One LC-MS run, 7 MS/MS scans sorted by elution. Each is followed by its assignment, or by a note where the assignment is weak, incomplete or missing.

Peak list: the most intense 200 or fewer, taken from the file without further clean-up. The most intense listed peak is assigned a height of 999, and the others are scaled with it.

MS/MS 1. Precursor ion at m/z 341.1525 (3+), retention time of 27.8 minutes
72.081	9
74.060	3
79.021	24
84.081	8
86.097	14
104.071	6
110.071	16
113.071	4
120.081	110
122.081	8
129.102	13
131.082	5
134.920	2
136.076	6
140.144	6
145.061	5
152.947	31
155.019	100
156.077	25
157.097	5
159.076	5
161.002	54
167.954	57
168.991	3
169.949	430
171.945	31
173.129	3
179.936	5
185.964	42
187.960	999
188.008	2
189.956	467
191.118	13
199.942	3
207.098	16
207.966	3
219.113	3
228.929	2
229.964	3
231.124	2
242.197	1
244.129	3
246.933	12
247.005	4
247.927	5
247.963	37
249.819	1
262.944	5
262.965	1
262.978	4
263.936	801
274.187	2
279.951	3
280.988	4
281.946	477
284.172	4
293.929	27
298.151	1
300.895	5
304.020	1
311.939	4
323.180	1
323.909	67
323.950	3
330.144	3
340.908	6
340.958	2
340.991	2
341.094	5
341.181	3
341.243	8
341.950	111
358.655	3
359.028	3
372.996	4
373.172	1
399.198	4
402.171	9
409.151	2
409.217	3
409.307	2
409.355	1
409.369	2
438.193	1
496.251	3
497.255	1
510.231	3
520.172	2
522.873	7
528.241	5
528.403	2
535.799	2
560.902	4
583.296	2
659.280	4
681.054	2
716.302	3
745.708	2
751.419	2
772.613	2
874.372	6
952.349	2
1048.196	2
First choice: FASGMEDKH [low]
Assigned peaks: 84.081 [immonium K-NH3], 110.071 [immonium H], 120.081 [immonium F], 156.077 [y1], 191.118 [a2], 219.113 [b2], 284.172 [y2], 330.144 [y5 2+], 358.655 [y6 2+], 399.198 [y3], 402.171 [y7 2+], 510.231 [y4-H2O], 528.241 [y4], 659.280 [y5], 716.302 [y6], 874.372 [y8]

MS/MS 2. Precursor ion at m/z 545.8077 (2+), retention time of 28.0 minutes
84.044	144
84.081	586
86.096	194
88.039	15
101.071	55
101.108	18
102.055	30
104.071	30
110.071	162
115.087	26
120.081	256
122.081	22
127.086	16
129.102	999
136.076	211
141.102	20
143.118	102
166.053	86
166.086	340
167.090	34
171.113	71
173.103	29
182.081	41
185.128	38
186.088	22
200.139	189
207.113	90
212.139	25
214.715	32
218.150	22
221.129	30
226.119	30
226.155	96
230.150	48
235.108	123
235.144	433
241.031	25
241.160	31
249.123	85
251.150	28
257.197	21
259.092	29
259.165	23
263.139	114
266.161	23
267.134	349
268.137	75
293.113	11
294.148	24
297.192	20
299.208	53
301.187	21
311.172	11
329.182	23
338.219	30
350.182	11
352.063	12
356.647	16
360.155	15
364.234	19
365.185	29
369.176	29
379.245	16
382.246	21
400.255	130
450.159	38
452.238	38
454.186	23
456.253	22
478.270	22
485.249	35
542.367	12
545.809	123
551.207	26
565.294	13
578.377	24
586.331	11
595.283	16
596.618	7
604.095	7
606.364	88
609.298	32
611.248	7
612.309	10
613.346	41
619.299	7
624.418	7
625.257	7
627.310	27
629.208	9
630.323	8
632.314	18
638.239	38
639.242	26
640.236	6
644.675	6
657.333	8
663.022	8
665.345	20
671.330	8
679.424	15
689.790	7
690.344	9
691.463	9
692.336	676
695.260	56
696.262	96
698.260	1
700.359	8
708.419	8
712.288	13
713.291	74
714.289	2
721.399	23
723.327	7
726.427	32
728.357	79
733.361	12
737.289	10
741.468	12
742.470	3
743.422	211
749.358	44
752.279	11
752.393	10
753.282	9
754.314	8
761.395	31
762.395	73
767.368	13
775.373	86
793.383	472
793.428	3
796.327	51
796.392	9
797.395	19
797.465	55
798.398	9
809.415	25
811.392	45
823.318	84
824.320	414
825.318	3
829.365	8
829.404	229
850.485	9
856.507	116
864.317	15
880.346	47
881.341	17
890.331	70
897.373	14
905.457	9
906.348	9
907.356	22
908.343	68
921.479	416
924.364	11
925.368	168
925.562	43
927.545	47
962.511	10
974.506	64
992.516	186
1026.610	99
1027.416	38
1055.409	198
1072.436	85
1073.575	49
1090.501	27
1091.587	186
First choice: YAIHKIAKM[Oxidation] [high]
Assigned peaks: 84.081 [immonium K-NH3], 86.096 [immonium L/I], 101.108 [immonium K], 102.055 [y1-CH4SO], 110.071 [immonium H], 136.076 [immonium Y], 166.053 [y1], 207.113 [a2], 230.150 [y2-CH4SO], 235.108 [b2], 294.148 [y2], 301.187 [y3-CH4SO], 365.185 [y3], 478.270 [y4], 485.249 [b4], 542.367 [y5-CH4SO], 545.809 [p 2+], 606.364 [y5], 613.346 [b5], 679.424 [y6-CH4SO], 708.419 [b6-H2O], 726.427 [b6], 743.422 [y6], 797.465 [b7], 856.507 [y7], 925.562 [b8], 927.545 [y8]
Probable co-eluting peptide: YVTTSTRTY (2+, m/z 546.27): 182.081 [y1], 263.139 [b2], 627.310 [y5], 728.357 [y6], 809.415 [b7], 829.404 [y7]

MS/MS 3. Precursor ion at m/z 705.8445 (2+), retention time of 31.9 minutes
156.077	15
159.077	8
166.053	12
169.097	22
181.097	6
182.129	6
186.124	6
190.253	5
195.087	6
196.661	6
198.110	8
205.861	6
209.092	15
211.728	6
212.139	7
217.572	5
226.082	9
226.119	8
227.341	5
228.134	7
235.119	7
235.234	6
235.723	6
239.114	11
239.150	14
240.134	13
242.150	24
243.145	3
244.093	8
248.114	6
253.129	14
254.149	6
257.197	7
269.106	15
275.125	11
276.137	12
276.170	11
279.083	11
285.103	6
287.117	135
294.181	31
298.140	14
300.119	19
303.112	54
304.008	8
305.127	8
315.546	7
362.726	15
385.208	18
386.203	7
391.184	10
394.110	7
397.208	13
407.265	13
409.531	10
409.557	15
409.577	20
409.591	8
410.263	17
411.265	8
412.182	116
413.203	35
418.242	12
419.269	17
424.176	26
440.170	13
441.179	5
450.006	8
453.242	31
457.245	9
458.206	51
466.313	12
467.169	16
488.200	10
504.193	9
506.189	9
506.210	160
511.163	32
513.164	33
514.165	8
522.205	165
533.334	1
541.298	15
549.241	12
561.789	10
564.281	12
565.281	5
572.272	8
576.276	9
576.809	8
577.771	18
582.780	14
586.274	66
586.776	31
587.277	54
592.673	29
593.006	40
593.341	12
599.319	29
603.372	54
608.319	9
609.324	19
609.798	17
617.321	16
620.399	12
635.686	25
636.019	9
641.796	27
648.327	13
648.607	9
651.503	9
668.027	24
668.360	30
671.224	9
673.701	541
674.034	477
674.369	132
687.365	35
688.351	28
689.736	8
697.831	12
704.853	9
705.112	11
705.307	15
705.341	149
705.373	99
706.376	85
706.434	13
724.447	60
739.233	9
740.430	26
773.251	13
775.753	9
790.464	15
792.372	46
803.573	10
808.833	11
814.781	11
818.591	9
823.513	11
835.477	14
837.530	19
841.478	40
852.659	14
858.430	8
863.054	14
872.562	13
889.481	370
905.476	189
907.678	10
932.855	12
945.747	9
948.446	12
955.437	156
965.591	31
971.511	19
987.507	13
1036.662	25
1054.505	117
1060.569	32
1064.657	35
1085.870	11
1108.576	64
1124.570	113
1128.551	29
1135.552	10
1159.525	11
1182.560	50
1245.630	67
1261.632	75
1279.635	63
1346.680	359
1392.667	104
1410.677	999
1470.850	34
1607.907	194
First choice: KM[Oxidation]MDPRVLHHM [moderate]; else KMM[Oxidation]DPRVLHHM [very low]
Assigned peaks for the leading candidate: 212.139 [b2-CH4SO], 269.106 [y2-H2O], 276.137 [b2], 287.117 [y2], 424.176 [y3], 458.206 [b4-CH4SO], 504.193 [b4-H2O], 522.205 [b4], 609.798 [y10-CH4SO 2+], 641.796 [y10 2+], 889.481 [y7], 987.507 [b8], 1060.569 [b9-CH4SO], 1124.570 [b9], 1135.552 [y9], 1261.632 [b10], 1410.677 [p]

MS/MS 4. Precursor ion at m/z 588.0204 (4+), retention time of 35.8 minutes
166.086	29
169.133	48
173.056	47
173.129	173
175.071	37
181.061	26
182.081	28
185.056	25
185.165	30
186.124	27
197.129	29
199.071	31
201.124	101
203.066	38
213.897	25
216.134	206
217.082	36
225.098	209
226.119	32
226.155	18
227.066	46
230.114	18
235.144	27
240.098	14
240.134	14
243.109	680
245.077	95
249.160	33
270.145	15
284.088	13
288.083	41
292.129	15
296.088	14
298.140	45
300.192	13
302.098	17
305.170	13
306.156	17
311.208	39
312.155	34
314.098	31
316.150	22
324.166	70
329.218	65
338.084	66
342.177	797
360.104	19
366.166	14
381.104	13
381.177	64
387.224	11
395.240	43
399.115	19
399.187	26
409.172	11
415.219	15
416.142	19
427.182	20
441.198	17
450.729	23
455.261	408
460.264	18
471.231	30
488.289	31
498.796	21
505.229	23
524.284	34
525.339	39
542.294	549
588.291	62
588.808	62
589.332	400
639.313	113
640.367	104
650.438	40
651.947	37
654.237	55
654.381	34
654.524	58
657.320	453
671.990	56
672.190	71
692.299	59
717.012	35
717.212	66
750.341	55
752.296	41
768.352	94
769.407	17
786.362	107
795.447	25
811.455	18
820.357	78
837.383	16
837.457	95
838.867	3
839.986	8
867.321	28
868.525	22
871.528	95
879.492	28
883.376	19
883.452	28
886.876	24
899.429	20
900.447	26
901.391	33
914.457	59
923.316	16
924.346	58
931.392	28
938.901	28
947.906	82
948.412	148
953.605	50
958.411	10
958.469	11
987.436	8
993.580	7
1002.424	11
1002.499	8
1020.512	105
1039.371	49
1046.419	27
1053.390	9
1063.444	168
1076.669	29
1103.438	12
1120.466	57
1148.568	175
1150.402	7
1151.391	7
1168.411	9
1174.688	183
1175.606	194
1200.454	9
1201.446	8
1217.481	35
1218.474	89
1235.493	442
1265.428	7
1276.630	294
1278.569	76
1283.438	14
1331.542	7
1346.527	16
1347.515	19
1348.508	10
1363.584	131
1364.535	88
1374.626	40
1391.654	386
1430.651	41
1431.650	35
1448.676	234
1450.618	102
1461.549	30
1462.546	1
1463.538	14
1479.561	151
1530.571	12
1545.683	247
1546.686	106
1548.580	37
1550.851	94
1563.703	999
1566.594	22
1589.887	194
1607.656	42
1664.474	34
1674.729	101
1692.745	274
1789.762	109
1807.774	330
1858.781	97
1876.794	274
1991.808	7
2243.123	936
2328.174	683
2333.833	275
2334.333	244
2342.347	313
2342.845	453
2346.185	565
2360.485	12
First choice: LSKPVDENHQQDGDEDSLVSH [very high]
Assigned peaks: 169.133 [internal-PV-CO], 173.056 [internal-DG], 173.129 [a2], 175.071 [internal-DS-CO], 185.056 [internal-DS-H2O], 197.129 [internal-PV], 201.124 [b2], 203.066 [internal-DS], 216.134 [internal-SK], 217.082 [internal-DE-CO], 225.098 [y2-H2O], 226.155 [internal-KP], 227.066 [internal-DE-H2O], 243.109 [y2], 245.077 [internal-DE], 284.088 [internal-GDE-H2O], 288.083 [internal-DGD], 298.140 [internal-DSL-H2O], 300.192 [internal-SLV], 302.098 [internal-GDE], 311.208 [b3-H2O], 312.155 [internal-PVD], 316.150 [internal-DSL], 324.166 [y3-H2O], 329.218 [b3], 342.177 [y3], 360.104 [internal-DED], 387.224 [internal-SLVS], 415.219 [internal-DSLV], 416.142 [internal-QDGD], 441.198 [internal-PVDE], 455.261 [y4], 524.284 [y5-H2O], 525.339 [b5], 542.294 [y5], 639.313 [y6-H2O], 640.367 [b6], 657.320 [y6], 692.299 [internal-PVDENH], 768.352 [y7-H2O], 769.407 [b7], 786.362 [y7], 883.376 [y8-H2O], 883.452 [b8], 901.391 [y8], 938.901 [b17-H2O 2+], 947.906 [b17 2+], 948.412 [b17 2+ isotope], 958.411 [y9], 1002.499 [b9-H2O], 1020.512 [b9], 1148.568 [b10], 1276.630 [b11], 1374.626 [b12-NH3], 1391.654 [b12], 1448.676 [b13], 1545.683 [b14-H2O], 1546.686 [b14-H2O isotope], 1563.703 [b14], 1674.729 [b15-H2O], 1692.745 [b15], 1789.762 [b16-H2O], 1807.774 [b16], 1876.794 [b17-H2O]

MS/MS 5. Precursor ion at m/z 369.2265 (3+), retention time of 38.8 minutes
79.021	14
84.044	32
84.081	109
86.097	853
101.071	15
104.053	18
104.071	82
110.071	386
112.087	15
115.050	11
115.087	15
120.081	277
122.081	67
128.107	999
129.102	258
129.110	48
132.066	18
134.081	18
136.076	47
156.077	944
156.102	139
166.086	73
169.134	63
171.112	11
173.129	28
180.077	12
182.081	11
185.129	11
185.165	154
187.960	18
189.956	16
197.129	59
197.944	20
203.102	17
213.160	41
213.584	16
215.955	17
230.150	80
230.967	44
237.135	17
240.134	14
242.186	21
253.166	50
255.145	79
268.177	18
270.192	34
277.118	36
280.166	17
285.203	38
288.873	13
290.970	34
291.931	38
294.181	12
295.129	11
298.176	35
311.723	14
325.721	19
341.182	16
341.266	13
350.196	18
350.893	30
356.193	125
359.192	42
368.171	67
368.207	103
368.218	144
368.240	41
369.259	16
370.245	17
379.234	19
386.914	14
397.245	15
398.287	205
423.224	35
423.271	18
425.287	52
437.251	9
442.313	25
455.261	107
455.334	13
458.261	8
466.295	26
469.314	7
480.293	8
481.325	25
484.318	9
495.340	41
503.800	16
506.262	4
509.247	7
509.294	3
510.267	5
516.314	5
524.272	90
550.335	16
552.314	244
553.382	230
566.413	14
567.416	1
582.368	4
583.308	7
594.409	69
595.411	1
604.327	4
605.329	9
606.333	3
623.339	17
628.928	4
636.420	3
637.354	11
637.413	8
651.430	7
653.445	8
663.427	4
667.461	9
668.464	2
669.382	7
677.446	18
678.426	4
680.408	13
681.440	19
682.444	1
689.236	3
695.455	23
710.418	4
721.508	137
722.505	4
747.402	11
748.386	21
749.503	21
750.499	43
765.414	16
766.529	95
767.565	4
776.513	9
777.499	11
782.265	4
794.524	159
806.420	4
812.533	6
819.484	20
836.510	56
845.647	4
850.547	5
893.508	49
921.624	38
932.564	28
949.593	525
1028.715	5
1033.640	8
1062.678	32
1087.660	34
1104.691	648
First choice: VIKQITKEF [very high]
Assigned peaks: 84.044 [immonium E-H2O], 84.081 [immonium K-NH3], 86.097 [immonium L/I], 101.071 [immonium Q], 120.081 [immonium F], 166.086 [y1], 185.165 [a2], 213.160 [b2], 277.118 [y2-H2O], 295.129 [y2], 341.182 [internal-TKE-H2O], 359.192 [internal-TKE], 370.245 [internal-IKQ], 423.224 [y3], 469.314 [b4], 503.800 [y8 2+], 506.262 [y4-H2O], 524.272 [y4], 637.354 [y5], 747.402 [y6-H2O], 748.386 [y6-NH3], 765.414 [y6], 893.508 [y7]

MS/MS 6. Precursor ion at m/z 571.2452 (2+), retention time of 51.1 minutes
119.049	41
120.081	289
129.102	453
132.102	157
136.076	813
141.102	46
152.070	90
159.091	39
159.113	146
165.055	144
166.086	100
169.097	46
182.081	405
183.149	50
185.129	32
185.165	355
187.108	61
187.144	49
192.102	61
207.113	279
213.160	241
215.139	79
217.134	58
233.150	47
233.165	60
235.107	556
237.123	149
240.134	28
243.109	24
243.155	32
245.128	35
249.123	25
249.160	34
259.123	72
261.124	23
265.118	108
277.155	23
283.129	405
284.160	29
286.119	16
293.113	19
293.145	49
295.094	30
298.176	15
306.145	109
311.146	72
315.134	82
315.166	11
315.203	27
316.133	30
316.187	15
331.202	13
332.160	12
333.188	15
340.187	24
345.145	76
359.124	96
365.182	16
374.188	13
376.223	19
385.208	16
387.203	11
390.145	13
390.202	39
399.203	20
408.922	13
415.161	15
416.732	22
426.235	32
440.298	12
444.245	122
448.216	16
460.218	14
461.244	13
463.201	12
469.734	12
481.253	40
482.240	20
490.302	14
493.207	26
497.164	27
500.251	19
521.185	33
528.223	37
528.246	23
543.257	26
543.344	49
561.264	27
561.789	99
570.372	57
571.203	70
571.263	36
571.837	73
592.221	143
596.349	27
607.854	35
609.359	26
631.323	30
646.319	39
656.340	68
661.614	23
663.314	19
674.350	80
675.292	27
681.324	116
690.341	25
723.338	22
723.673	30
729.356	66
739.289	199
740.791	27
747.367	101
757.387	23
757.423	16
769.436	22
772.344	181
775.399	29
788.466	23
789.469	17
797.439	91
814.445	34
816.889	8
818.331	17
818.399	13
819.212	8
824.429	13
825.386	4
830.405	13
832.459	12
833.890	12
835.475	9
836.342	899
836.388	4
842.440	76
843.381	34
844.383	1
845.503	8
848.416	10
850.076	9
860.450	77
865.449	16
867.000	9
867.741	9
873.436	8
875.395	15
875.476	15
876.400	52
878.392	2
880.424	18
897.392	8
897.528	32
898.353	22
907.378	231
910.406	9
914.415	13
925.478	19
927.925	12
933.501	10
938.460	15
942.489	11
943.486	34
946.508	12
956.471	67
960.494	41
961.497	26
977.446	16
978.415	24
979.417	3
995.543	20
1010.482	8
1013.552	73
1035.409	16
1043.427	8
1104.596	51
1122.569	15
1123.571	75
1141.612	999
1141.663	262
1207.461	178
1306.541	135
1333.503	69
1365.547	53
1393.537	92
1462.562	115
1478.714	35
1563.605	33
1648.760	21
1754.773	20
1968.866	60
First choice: YAAPFAMM[Oxidation]SH [low]; else YAAPFAM[Oxidation]MSH [low]
Assigned peaks for the leading candidate: 120.081 [immonium F], 136.076 [immonium Y], 207.113 [a2], 235.107 [b2], 240.134 [internal-AAP], 243.109 [y2], 306.145 [b3], 387.203 [internal-AAPF], 390.145 [y3], 521.185 [y4], 528.223 [y5-CH4SO], 592.221 [y5], 675.292 [y6-CH4SO], 739.289 [y6], 772.344 [y7-CH4SO], 818.331 [y7-H2O], 836.342 [y7], 843.381 [y8-CH4SO], 844.383 [y8-CH4SO isotope], 907.378 [y8], 914.415 [y9-CH4SO], 978.415 [y9], 979.417 [y9 isotope]

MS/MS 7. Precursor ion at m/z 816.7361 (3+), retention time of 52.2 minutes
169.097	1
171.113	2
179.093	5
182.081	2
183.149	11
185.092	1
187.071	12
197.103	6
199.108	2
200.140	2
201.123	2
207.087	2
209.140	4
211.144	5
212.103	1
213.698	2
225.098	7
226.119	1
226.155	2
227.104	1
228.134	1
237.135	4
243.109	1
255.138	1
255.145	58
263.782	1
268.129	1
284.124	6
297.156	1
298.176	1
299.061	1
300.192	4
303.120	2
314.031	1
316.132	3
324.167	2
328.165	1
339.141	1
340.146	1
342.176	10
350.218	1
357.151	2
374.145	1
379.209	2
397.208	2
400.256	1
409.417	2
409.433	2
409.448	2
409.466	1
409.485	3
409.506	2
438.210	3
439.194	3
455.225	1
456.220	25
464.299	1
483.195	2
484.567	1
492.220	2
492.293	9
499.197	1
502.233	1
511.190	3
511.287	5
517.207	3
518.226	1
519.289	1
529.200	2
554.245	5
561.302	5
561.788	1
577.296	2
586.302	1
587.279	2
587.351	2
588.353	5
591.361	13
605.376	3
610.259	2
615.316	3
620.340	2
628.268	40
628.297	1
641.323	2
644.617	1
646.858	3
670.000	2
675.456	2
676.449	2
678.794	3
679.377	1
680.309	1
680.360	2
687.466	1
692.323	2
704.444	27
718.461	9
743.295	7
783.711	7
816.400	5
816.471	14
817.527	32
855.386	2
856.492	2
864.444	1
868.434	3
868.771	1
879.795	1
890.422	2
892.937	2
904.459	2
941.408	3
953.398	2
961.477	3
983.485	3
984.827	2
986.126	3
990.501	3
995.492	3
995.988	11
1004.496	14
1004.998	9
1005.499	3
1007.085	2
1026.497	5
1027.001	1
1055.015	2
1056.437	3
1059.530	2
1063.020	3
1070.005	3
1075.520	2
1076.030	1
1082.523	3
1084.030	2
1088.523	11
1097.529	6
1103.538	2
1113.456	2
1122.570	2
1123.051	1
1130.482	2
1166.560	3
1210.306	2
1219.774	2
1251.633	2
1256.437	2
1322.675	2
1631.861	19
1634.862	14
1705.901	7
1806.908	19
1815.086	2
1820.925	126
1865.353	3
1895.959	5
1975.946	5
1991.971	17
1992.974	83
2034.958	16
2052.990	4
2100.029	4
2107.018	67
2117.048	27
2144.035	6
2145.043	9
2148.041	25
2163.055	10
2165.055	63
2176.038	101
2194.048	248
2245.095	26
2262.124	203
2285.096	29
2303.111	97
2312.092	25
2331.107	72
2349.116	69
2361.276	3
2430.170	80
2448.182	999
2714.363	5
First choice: GEPLSYTRFSLARQVDGDNSHV [high]
Assigned peaks: 183.149 [internal-PL-CO], 187.071 [b2], 197.103 [internal-SH-CO], 199.108 [internal-EP-CO], 200.140 [internal-QV-CO], 201.123 [internal-LS], 207.087 [internal-SH-H2O], 211.144 [internal-PL], 225.098 [internal-SH], 227.104 [internal-EP], 228.134 [internal-QV], 237.135 [y2-H2O], 255.145 [y2], 284.124 [b3], 298.176 [internal-PLS], 324.167 [y3-H2O], 339.141 [internal-NSH], 342.176 [y3], 397.208 [b4], 438.210 [y4-H2O], 439.194 [y4-NH3], 456.220 [y4], 610.259 [y6-H2O], 628.268 [y6], 743.295 [y7], 892.937 [y16-NH3 2+], 904.459 [b8], 953.398 [y9-NH3], 1026.497 [y18 2+], 1027.001 [y18 2+ isotope], 1088.523 [b20-H2O 2+], 1097.529 [b20 2+], 1122.570 [y20-H2O 2+], 1123.051 [y20-NH3 2+], 1251.633 [b11], 1322.675 [b12], 1705.901 [b15], 1820.925 [b16], 1975.946 [b18-NH3], 1992.974 [b18], 2034.958 [y18-NH3], 2107.018 [b19], 2148.041 [y19-NH3], 2165.055 [y19], 2176.038 [b20-H2O], 2194.048 [b20], 2245.095 [y20-NH3], 2262.124 [y20], 2303.111 [a21], 2331.107 [b21], 2448.182 [p]

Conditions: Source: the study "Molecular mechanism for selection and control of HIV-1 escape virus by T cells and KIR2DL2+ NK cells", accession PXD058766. Organisms in this study: Homo sapiens and Human immunodeficiency virus 1. Recorded for this sample: strain: CD4.221-C*12:02; material: B lymphoblastoid cells; treatment: HIV-1 NL4-3 PolV472A infection; genotype: virus Pol V472A mutant; time: 3 days post infection; extract: HLA class I peptides (W6/32 immunoprecipitation); fraction: odd fraction pool. The peptides went into the measurement without being digested by a protease. Measurements were performed with Q Exactive HF as the instrument.